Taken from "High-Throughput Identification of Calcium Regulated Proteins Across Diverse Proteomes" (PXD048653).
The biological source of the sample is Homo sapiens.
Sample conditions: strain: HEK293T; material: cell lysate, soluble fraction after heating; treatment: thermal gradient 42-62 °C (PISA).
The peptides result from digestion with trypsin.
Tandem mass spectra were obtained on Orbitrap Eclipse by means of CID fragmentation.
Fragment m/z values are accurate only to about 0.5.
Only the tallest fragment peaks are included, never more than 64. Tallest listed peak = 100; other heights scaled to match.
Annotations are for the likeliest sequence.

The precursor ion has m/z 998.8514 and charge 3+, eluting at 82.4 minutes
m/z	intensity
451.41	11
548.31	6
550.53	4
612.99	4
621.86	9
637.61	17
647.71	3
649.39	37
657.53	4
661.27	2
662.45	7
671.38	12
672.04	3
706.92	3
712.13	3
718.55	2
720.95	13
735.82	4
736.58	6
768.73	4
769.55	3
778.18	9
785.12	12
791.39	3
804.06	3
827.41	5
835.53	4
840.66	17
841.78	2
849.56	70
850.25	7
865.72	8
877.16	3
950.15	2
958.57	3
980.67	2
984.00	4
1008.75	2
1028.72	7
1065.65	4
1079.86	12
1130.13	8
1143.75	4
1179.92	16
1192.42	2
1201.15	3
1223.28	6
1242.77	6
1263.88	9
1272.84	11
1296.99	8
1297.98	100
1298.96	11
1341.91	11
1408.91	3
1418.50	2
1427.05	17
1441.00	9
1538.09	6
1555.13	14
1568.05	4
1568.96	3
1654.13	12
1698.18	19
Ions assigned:
ion	m/z
y9	1297.98
b13++	849.56
y9++	649.39
b13	1698.18
y3	637.61
b13-H2O++	840.66
y10	1427.05
b19++	1179.92
y11	1555.13
b11++	720.95
b10++	671.38
b8	1079.86
b12++	785.12
y12	1654.13
y1	451.41
b10	1341.91
y9 isotope	1298.96
b21++ or y21-H2O++	1272.84
b11	1441.00
b9++	621.86
y11++	778.18
b21-H2O++	1263.88
y5	865.72
y6	1028.72
b20++	1223.28
b9	1242.77
y4	736.58
b17++	1065.65
y2	550.53
y10-H2O	1408.91
y13++	877.16
b11-H2O++	712.13
b7	1008.75
Top hit: K[+304.2071]DGSC[+57.0215]GVAYVVQEPGDYEVSVK[+304.2071]
Probability correct: 95%
Calculated monoisotopic mass: 2993.5301 Da; Precursor error: +0.7 ppm; Matched intensity: 80%; Precursor neutral mass: 2993.532 Da